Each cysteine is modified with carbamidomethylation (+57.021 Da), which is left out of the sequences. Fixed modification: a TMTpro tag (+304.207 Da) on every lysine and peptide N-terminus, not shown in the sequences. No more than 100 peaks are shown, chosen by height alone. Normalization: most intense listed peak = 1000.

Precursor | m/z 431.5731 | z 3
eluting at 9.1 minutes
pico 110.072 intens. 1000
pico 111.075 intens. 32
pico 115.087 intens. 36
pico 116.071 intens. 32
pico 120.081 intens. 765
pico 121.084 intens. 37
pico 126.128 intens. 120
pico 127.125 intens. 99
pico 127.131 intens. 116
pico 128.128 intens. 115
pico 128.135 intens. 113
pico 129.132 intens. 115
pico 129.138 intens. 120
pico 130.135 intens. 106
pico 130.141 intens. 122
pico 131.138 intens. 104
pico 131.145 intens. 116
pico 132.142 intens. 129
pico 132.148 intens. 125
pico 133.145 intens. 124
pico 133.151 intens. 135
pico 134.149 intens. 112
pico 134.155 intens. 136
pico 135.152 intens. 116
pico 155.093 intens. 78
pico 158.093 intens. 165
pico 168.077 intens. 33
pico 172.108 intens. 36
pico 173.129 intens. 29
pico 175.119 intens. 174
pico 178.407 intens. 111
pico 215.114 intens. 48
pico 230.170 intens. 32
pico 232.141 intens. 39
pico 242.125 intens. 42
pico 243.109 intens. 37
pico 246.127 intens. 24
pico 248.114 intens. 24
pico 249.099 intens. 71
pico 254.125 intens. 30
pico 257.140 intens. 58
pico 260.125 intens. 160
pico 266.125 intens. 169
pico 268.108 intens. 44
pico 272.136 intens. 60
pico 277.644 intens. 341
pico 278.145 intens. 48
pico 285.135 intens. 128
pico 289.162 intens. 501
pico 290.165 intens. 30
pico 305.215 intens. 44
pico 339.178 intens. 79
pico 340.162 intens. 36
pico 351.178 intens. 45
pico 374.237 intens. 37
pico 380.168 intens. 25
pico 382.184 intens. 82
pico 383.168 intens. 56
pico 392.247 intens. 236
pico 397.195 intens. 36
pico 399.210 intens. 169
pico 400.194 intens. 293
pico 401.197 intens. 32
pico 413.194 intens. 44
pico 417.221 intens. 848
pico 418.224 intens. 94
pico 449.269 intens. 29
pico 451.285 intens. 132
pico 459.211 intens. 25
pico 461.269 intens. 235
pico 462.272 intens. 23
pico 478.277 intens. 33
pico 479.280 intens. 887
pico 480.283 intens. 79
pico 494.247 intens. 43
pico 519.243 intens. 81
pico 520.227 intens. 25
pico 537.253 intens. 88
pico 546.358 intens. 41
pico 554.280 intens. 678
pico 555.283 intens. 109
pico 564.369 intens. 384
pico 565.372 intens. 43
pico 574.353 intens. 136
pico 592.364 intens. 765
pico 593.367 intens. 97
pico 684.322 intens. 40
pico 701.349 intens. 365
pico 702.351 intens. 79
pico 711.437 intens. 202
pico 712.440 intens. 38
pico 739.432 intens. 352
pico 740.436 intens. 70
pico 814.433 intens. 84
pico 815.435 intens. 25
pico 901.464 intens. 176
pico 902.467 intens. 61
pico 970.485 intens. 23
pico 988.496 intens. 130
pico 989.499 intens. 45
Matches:
1. SSLFHQGGR, probability 0.99
PTMs: only the fixed ones | Molecular formula: C50[13C]7H90N16[15N]2O16 | Precursor error: +1.3 ppm | Share of listed intensity explained: 89% | Cleavages seen: 8 of 8 | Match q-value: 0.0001 | Protein match: Nucleoporin Nup43 (NUP43, Q8NFH3) | Protein positions: 299-307 | Species: Homo sapiens
Marked peaks: y1 175.119 | y2 232.141 | y3 289.162 | y4 417.221 | y5 554.280 | y5²⁺ 277.644 | y6 701.349 | y6²⁺ 351.178 | y7 814.433 | y8 901.464 | b1 392.247 | b2 479.280 | b3 592.364 | b4 739.432 | y1-NH3 158.093 | y2-NH3 215.114 | y3-NH3 272.136 | y4-NH3 400.194 | y5-NH3 537.253 | y6-NH3 684.322 | y7-NH3²⁺ 399.210 | b2-H2O 461.269 | b3-H2O 574.353 | a2 451.285 | a3 564.369 | a4 711.437 | int(QGG) 243.109 | int(FH-CO) 257.140 | int(HQ) 266.125 | int(FH) 285.135 | int(HQGG) 380.168 | int(FHQ) 413.194 | H immonium 110.072 | F immonium 120.081 | cleaved tag 305.215 | reporter 126.128 | reporter 127.125 | reporter 127.131 | reporter 128.128 | reporter 128.135 | reporter 129.132 | reporter 129.138 | reporter 130.135 | reporter 130.141 | reporter 131.138 | reporter 131.145 | reporter 132.142 | reporter 132.148 | reporter 133.145 | reporter 133.151 | reporter 134.149 | reporter 134.155 | reporter 135.152 | H immonium 13C 111.075 | F immonium 13C 121.084 | y5²⁺ 13C 278.145 | y3 13C 290.165 | y4-NH3 13C 401.197 | y4 13C 418.224 | b2-H2O 13C 462.272 | b2 13C 480.283 | y5 13C 555.283 | a3 13C 565.372 | b3 13C 593.367 | y6 13C 702.351 | a4 13C 712.440 | b4 13C 740.436 | y7 13C 815.435 | y8 13C 902.467

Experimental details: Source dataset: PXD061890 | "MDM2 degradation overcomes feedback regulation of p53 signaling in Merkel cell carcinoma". Derived from Homo sapiens. The enzyme used for digestion was trypsin. These are HCD spectra acquired on Orbitrap Fusion Lumos.